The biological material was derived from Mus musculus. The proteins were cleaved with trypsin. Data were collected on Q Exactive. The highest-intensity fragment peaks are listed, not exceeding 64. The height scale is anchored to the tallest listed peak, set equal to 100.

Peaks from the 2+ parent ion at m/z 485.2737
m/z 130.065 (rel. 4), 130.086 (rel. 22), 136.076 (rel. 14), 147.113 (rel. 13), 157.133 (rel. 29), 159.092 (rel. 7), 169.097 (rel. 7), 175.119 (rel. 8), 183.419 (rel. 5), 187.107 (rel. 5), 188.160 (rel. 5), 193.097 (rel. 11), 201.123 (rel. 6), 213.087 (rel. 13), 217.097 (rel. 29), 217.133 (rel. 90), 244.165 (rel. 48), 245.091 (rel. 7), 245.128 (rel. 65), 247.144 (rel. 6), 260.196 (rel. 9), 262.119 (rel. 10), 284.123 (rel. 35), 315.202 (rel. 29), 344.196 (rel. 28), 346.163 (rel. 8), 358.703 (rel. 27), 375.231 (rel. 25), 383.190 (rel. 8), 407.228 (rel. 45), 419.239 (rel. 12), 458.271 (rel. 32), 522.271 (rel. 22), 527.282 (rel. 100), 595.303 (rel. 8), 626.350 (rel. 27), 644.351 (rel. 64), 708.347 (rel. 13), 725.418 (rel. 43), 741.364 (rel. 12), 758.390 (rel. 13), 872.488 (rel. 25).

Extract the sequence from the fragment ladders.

From precursor m/z 485.2737 and charge 2+, the neutral mass comes to 968.533 Da.

From the C-terminus, the y series, with water plus one proton (19.018) as its origin:
y1 147.113: +128.095 = K
y2 244.165: +97.052 = P
y3 315.202: +71.037 = A
y5 527.282: +212.080 = possibly D + P
y6 626.350: +99.068 = V
y7 725.418: +99.068 = V
y8 872.488: +147.070 = F
Delta mass, final y ion to intact peptide (MH+): 97.05 = P

b series, N-terminal end first, starting from the mass of a proton (1.007):
b2 245.128: +244.121 = possibly F + P, or L/I + M
b3 344.196: +99.068 = V

Result: PFVV[212.080 Da]APK, incomplete where a mass is shown.

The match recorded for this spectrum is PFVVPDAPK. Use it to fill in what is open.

- PD: calculated 212.080, observed 212.080
The whole peptide comes to 968.533 Da, against 968.533 measured.

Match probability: 0.99
Ions assigned: 147.113: y_1 | 244.165: y_2 | 315.202: y_3 | 527.282: y_5 | 626.350: y_6 | 725.418: y_7 | 872.488: y_8 | 245.128: b_2 | 344.196: b_3 | 130.086: y_1-17 | 217.133: a_2 | 169.097: int. AP | 213.087: int. PD | 247.144: int. FV | 284.123: int. PDA | 383.190: int. VPDA